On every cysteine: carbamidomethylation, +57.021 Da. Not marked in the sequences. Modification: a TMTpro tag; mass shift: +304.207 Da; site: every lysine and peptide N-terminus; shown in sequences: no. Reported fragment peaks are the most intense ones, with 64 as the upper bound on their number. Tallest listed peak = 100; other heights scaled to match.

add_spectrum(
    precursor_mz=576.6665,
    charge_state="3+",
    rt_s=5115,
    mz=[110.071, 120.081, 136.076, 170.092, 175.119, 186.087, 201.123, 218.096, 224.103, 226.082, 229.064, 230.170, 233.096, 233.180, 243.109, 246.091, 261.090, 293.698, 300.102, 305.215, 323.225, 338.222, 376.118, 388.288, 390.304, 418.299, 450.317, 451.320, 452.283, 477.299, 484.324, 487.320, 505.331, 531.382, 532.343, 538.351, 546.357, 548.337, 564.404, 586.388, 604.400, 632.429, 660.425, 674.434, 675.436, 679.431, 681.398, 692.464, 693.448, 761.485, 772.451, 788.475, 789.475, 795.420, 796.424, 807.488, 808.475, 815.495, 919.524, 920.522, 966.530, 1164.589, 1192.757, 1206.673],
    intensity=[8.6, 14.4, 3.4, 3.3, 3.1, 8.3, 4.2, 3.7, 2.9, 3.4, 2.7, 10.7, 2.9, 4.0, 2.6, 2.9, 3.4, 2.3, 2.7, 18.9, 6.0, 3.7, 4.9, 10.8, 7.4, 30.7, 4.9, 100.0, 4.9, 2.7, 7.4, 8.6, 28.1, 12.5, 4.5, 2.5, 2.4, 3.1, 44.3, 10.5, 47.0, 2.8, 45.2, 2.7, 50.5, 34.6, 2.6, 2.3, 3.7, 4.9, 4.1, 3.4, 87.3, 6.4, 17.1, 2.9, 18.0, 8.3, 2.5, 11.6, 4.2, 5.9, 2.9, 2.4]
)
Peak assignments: {"451.320": "y1 +K", "564.404": "y2 +L", "679.431": "y3 +D", "808.475": "y4 +E", "418.299": "b1 +L", "505.331": "b2 +S", "604.400": "b3 +V", "675.436": "b4 +A", "789.475": "b5 +N", "920.522": "b6 +M", "1164.589": "b8 +ED", "487.320": "b2-H2O", "586.388": "b3-H2O", "772.451": "b5-NH3", "390.304": "a1", "761.485": "a5", "186.087": "int(AN)", "218.096": "int(NM-CO)", "233.096": "int(ME-CO)", "246.091": "int(NM)", "261.090": "int(ME)", "376.118": "int(MED)", "305.215": "cleaved tag"}
Possible peptides:
1. LSVANMEDLK (confidence 99%)
Theoretical neutral mass: 1726.9785 Da; Precursor mass error: -0.5 ppm; Matched intensity: 69%; Bond coverage: 9 of 9; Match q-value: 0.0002; Taxon: Rattus norvegicus; Precursor neutral mass: 1726.978 Da; Residues the ladder does not order: none

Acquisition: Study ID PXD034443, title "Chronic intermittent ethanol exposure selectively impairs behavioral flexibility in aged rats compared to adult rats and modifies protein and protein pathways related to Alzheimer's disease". The sample analysed here came from Rattus norvegicus. Young adult (8 weeks) and aged (70 weeks) rats received ethanol or water by gavage every other day ten times, then were tested for spatial memory and behavioral flexibility. Hippocampal proteomes and phosphoproteomes were compared between ethanol- and water-treated rats within each age group using TMTpro multiplexing, with one plex per age group fractionated into many runs. The sample was digested using trypsin. Instrument used: Q Exactive HF.